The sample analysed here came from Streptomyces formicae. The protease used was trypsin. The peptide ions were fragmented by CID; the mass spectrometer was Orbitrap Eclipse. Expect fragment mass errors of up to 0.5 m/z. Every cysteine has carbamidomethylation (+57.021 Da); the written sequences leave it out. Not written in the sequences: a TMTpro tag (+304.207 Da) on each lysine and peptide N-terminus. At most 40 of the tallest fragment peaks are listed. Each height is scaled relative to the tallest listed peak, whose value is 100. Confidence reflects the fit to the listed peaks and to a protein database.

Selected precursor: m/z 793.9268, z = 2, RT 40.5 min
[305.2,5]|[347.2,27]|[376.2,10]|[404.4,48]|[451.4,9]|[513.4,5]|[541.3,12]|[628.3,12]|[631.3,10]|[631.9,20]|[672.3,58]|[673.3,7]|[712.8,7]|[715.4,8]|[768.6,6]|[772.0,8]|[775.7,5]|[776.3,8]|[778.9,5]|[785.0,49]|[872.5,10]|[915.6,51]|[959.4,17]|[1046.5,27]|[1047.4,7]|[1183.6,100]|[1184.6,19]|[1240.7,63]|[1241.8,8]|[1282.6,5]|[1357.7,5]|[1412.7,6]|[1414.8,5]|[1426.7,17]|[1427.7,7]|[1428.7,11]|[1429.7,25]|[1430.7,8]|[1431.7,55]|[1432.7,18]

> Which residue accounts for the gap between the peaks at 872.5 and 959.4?
Peak-to-peak difference 86.9; matches serine (S), residue mass 87.0.

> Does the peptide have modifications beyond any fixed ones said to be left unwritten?
No modification to report.

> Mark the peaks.
- 347.2: y3
- 672.3: y6
- 872.5: y8
- 959.4: y9
- 1046.5: y10
- 1183.6: y11
- 404.4: b1
- 541.3: b2
- 628.3: b3
- 715.4: b4
- 915.6: b6
- 1240.7: b9
- 1412.7: b11
- 768.6: b5-H2O
- 376.2: a1
- 513.4: a2
- 785.0: prec-H2O²⁺
- 673.3: y6+i
- 1047.4: y10+i
- 1184.6: y11+i
- 1241.8: b9+i

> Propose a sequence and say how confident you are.
#1 VHSSAEPLDTAR (high)

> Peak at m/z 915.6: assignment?
Ion: b6. m/z: 915.6. Corresponds to the first 6 residues (VHSSAE), charge 1+.